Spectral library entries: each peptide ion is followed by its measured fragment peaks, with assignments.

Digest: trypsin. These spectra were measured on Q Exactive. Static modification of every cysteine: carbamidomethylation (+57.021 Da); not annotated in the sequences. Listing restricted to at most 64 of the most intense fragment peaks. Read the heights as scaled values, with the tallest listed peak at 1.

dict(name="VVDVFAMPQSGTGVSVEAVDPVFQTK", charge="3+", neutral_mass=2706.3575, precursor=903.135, mass=np.array([159.113, 169.134, 171.149, 175.119, 185.165, 187.108, 197.129, 199.144, 201.124, 207.113, 215.103, 226.119, 235.108, 248.162, 269.125, 297.156, 301.116, 313.152, 314.172, 318.182, 358.210, 359.192, 362.172, 368.194, 376.221, 385.250, 413.244, 433.208, 461.240, 471.220, 523.289, 527.360, 532.277, 564.250, 587.286, 609.299, 627.313, 631.346, 663.318, 696.335, 719.410, 762.390, 795.386, 834.438, 908.465, 933.506, 942.447, 973.492, 976.453, 1004.545, 1013.496, 1064.547, 1133.588, 1135.598, 1227.588, 1232.660, 1233.636, 1319.693, 1327.733, 1348.715, 1349.716, 1350.683, 1419.740, 1420.755]), relInt=np.array([0.090, 0.089, 0.196, 0.139, 0.123, 0.234, 0.148, 0.127, 0.110, 0.107, 0.110, 0.322, 0.130, 0.153, 0.112, 0.126, 0.152, 0.111, 0.460, 0.113, 0.105, 0.116, 0.117, 0.097, 0.134, 0.112, 0.120, 0.213, 0.119, 0.098, 0.317, 0.109, 0.253, 0.109, 0.092, 0.089, 0.144, 0.230, 0.190, 0.128, 1.000, 0.139, 0.128, 0.421, 0.093, 0.227, 0.102, 0.092, 0.104, 0.245, 0.094, 0.138, 0.316, 0.236, 0.121, 0.136, 0.098, 0.229, 0.131, 0.134, 0.146, 0.114, 0.123, 0.134]), label=["int VS-CO", "int PV-CO", "a2", "", "", "int VS", "int PV", "b2", "", "", "int VD", "int PQ", "", "y2", "", "", "", "int PQS", "b3", "int VFA", "y3-H2O", "y3-NH3", "int DVF", "", "y3", "", "b4", "int DVFA", "int VDVF", "int PQSGT", "y4", "", "", "", "", "", "", "b6", "", "", "y6", "b7", "", "y7", "", "y8", "", "y19^2", "", "y9", "", "", "y10", "", "", "y11", "", "y12", "", "", "", "", "", ""])
Assignment confidence: confident, 99%

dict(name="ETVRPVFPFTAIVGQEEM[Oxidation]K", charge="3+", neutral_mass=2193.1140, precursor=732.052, mass=np.array([157.134, 159.092, 175.119, 183.150, 185.129, 185.165, 197.129, 201.124, 211.145, 215.139, 217.134, 245.129, 268.166, 275.172, 282.182, 292.130, 294.149, 328.166, 346.177, 403.236, 422.241, 431.232, 463.761, 535.326, 550.283, 552.230, 578.810, 588.320, 614.331, 634.398, 640.357, 672.346, 673.317, 682.396, 716.379, 737.314, 739.310, 745.382, 756.375, 762.449, 772.383, 801.466, 829.459, 836.383, 849.485, 863.444, 879.413, 885.468, 949.467, 951.486, 956.509, 1012.548, 1020.509, 1045.583, 1069.569, 1073.580, 1121.555, 1174.626, 1182.654, 1217.671, 1218.684, 1245.663, 1279.705, 1359.750]), relInt=np.array([0.316, 0.106, 0.113, 0.836, 0.132, 0.082, 0.069, 0.092, 0.407, 0.065, 0.124, 0.099, 0.231, 0.122, 0.089, 0.066, 0.148, 0.380, 0.075, 0.153, 0.222, 0.095, 0.080, 0.146, 0.096, 0.062, 0.108, 0.071, 0.110, 0.076, 0.456, 0.145, 0.356, 0.101, 0.070, 0.537, 0.065, 0.080, 0.064, 0.063, 0.256, 0.146, 0.753, 0.411, 0.330, 0.072, 0.070, 0.109, 0.160, 0.088, 0.076, 0.152, 0.088, 0.085, 1.000, 0.135, 0.062, 0.062, 0.276, 0.073, 0.074, 0.266, 0.217, 0.062]), label=["", "", "", "", "", "", "", "", "", "", "", "", "", "", "", "", "y2", "int PFT-H2O", "int PFT", "", "", "", "b8^2", "", "", "y4", "b10-H2O^2", "int PVFPF", "b11-H2O^2", "", "", "", "y6-CH4SO", "b6", "", "y6", "", "", "", "", "y7-CH4SO", "a7", "b7", "y7", "", "", "", "y8-CH4SO", "y8", "", "y9-CH4SO", "", "y9", "a9", "", "b9", "y10", "b10", "", "a11", "a11 isotope", "b11", "", ""])
Assignment confidence: confident, 99%

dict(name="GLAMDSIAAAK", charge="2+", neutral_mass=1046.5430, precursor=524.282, mass=np.array([157.134, 159.077, 171.113, 173.129, 175.090, 175.119, 183.113, 185.129, 185.165, 187.144, 197.129, 198.088, 199.181, 200.140, 201.124, 204.135, 215.139, 216.098, 218.151, 228.135, 229.118, 235.144, 242.150, 243.132, 260.198, 262.140, 268.167, 286.176, 287.173, 289.187, 298.140, 300.155, 305.182, 343.201, 359.238, 360.225, 361.207, 387.189, 458.222, 474.259, 491.257, 519.280, 557.307, 560.341, 604.336, 621.308, 633.360, 648.321, 675.368, 717.414, 734.420, 761.407, 784.436, 787.432, 806.409, 817.483, 820.419, 828.489, 848.414, 862.452, 871.466, 872.448, 877.446, 935.466]), relInt=np.array([0.634, 0.094, 1.000, 0.224, 0.212, 0.387, 0.116, 0.332, 0.117, 0.356, 0.337, 0.190, 0.105, 0.200, 0.943, 0.096, 0.339, 0.253, 0.199, 0.098, 0.282, 0.153, 0.507, 0.124, 0.089, 0.169, 0.095, 0.092, 0.160, 0.222, 0.108, 0.090, 0.094, 0.092, 0.110, 0.322, 0.090, 0.125, 0.099, 0.101, 0.089, 0.166, 0.114, 0.271, 0.110, 0.144, 0.146, 0.347, 0.753, 0.091, 0.651, 0.193, 0.180, 0.147, 0.435, 0.161, 0.097, 0.127, 0.110, 0.371, 0.258, 0.092, 0.590, 0.225]), label=["", "", "b2", "", "", "", "", "", "", "", "", "", "", "y2-H2O", "y2-NH3", "", "", "", "y2", "", "", "", "b3", "", "", "", "", "", "", "y3", "", "", "", "y4-NH3", "", "y4", "", "int DSIA", "", "", "", "", "", "y6", "", "", "", "", "y7", "", "", "", "", "", "y8", "", "", "", "", "", "", "", "y9", ""])
Assignment confidence: confident, 99%

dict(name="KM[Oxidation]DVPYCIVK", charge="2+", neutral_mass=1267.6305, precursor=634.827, mass=np.array([175.120, 184.108, 185.056, 195.041, 195.113, 199.181, 202.083, 212.067, 212.140, 213.051, 226.119, 227.176, 230.078, 232.141, 234.146, 239.106, 246.181, 276.137, 299.100, 317.109, 334.141, 335.193, 341.183, 355.125, 362.138, 390.200, 405.179, 421.154, 490.234, 492.294, 534.238, 537.234, 544.278, 563.331, 570.261, 602.829, 603.322, 608.272, 692.372, 748.360, 750.348, 763.410, 779.414, 812.360, 817.377, 818.377, 819.380, 863.394, 864.461, 878.482, 910.379, 927.373, 928.392, 950.423, 975.496, 977.444, 979.511, 993.504, 1023.461, 1024.421, 1037.443, 1041.439, 1076.540, 1140.540]), relInt=np.array([0.347, 0.156, 0.245, 0.112, 0.171, 0.975, 0.147, 0.141, 0.452, 0.135, 0.123, 0.237, 0.510, 0.114, 0.183, 0.169, 0.256, 0.352, 0.285, 0.186, 0.103, 0.197, 0.158, 0.147, 0.123, 0.114, 0.182, 0.289, 0.151, 0.102, 0.173, 0.114, 0.120, 0.289, 0.164, 0.193, 0.132, 0.192, 0.275, 0.144, 0.150, 0.348, 0.729, 0.178, 0.138, 0.210, 0.381, 0.121, 0.808, 0.163, 0.170, 0.109, 0.104, 0.178, 0.143, 0.410, 0.244, 1.000, 0.141, 0.105, 0.137, 0.365, 0.214, 0.112]), label=["", "", "", "", "", "", "", "", "b2-CH4SO", "", "", "", "", "", "", "", "y2", "b2", "", "", "", "", "", "", "int M[Oxidation]DV", "", "", "int PYC", "b4", "", "int PYCI", "", "", "", "b5-NH3", "", "", "", "", "", "b6", "", "y6", "", "", "", "", "", "", "y7", "b7", "", "", "", "y8-H2O", "", "", "y8", "b8", "", "", "", "y9-CH4SO", "y9"])
Assignment confidence: confident, 99%